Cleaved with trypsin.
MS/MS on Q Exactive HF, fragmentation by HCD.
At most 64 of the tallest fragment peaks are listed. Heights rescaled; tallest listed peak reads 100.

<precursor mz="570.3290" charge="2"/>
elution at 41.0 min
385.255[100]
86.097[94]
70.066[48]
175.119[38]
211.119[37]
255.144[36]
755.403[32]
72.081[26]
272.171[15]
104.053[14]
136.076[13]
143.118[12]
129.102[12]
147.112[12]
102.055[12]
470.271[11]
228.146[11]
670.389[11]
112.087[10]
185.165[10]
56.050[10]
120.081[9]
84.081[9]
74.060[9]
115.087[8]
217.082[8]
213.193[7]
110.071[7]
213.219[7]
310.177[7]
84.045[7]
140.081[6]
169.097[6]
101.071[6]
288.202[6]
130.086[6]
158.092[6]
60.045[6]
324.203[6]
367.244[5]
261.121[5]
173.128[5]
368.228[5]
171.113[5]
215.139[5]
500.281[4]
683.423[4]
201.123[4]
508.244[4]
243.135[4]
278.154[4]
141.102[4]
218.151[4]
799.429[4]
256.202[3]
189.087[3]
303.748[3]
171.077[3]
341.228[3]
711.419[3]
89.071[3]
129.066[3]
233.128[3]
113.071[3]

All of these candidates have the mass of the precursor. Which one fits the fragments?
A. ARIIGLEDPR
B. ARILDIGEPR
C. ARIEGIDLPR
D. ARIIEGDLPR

It is C, ARIEGIDLPR. b and y ion matches: 5 for A, 5 for B, 10 for C and 8 for D.

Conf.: high, 99%
Fragment assignments:
mz,ion
175.119,y1
272.171,y2
385.255,y3
500.281,y4
670.389,y6
799.429,y7
228.146,b2
341.228,b3
470.271,b4
755.403,b7
158.092,y1-NH3
255.144,y2-NH3
367.244,y3-H2O
368.228,y3-NH3
211.119,b2-NH3
324.203,b3-NH3
143.118,int(GI-CO)
171.113,int(GI)
215.139,int(IE-CO)
243.135,int(IE)
70.066,immonium P
84.045,immonium E-H2O
86.097,immonium L/I
102.055,immonium E
112.087,immonium R-NH3